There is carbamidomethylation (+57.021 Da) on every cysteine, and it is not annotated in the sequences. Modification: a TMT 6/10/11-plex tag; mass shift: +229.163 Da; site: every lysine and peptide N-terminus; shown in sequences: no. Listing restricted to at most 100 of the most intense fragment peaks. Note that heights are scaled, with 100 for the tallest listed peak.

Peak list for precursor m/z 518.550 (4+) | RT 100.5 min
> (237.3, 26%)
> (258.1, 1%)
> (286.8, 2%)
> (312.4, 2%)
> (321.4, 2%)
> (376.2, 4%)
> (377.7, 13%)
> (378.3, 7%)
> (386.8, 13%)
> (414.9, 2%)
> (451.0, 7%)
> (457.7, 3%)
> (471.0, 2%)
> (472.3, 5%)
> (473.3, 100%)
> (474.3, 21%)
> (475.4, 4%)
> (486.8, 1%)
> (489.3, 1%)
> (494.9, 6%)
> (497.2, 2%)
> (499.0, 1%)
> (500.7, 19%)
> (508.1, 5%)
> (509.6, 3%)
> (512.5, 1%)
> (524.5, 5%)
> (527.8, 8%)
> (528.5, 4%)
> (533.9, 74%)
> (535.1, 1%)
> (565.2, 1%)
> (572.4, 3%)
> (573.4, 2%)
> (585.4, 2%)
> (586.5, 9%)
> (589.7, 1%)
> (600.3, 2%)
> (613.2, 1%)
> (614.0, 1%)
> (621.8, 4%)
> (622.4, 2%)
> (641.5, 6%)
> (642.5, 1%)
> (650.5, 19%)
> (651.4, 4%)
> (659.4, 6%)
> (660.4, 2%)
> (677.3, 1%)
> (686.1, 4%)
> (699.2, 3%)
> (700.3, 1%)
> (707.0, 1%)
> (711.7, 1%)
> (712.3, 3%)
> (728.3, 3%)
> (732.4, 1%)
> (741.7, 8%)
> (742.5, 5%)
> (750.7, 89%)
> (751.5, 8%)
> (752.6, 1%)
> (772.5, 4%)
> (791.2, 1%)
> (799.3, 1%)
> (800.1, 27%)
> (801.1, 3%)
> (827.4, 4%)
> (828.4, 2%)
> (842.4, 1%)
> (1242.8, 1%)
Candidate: GLATSLQNDLQEVPK
P(correct): 0.99
Modifications: only the fixed ones
Calculated mass: 2070.1727 Da
Matched intensity: 59%
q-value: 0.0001
From protein: Spartin (SPART, Q8N0X7)
Location: 98-112
Organism: Homo sapiens
Peaks accounted for:
m/z 237.3: y2++
m/z 376.2: y1
m/z 386.8: b6++
m/z 451.0: b7++
m/z 473.3: y2
m/z 474.3: y2 M+1
m/z 586.5: y8++
m/z 621.8: b10++
m/z 650.5: y9++
m/z 659.4: b5
m/z 660.4: b5 M+1
m/z 686.1: b11++
m/z 741.7: y11-H2O++ or b12-H2O++
m/z 750.7: y11++ or b12++
m/z 772.5: b6
m/z 800.1: b13++
m/z 827.4: y13-H2O++

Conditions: Derived from Homo sapiens. Recorded for this sample: fraction: 5. Enzyme used for proteolysis: trypsin. The peptide ions were fragmented by CID; the mass spectrometer was Orbitrap Fusion Lumos. Expect fragment mass errors of up to 0.5 m/z.